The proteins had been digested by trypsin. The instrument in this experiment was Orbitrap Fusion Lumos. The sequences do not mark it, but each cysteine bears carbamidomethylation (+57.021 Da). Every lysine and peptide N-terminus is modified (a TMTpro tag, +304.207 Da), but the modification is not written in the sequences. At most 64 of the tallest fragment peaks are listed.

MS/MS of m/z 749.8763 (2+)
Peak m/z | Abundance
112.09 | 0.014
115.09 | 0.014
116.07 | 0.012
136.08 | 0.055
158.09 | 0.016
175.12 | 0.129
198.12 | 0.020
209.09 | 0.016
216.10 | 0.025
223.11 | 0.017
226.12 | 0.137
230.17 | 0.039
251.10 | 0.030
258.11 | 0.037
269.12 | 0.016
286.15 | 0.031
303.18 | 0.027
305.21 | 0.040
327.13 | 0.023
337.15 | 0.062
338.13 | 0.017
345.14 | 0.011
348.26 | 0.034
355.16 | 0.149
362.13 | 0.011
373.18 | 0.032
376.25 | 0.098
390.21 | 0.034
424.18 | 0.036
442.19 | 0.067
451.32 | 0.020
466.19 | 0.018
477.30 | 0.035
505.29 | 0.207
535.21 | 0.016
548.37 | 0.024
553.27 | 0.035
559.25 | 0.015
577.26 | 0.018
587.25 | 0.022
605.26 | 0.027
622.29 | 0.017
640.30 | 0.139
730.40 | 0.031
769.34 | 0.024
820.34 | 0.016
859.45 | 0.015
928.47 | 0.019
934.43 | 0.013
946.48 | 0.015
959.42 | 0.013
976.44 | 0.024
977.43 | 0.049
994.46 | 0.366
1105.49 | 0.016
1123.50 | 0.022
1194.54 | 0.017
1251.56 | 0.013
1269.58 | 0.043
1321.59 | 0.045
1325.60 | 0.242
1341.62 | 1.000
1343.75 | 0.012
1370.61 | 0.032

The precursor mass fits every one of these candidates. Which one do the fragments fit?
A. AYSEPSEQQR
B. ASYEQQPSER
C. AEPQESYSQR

C fits best.

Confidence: 99%
Peak identities:
| m/z | ion |
|---|---|
| 994.46 | y(8) |
| 505.29 | b(2) |
| 355.16 | int EPQ |
| 640.30 | y(5) |
| 175.12 | y(1) |
| 376.25 | b(1) |
| 442.19 | int PQES |
| 337.15 | int EPQ-18 |
| 136.08 | Y immonium |
| 977.43 | y(8)-17 |
| 305.21 | cleaved tag |
| 477.30 | a(2) |
| 553.27 | y(4) |
| 348.26 | a(1) |
| 390.21 | y(3) |
| 373.18 | y(3)-17 |
| 286.15 | y(2)-17 |
| 730.40 | b(4) |
| 605.26 | int PQESY |
| 303.18 | y(2) |
| 769.34 | y(6) |
| 976.44 | y(8)-18 |
| 327.13 | int QES-18 |
| 1123.50 | y(9) |
| 928.47 | b(6)-18 |
| 466.19 | int SYSQ |
| 338.13 | int SYS |
| 622.29 | y(5)-18 |
| 158.09 | y(1)-17 |
| 1105.49 | y(9)-18 |
| 946.48 | b(6) |
| 859.45 | b(5) |
| 112.09 | R-17 immonium |
| 345.14 | int QES |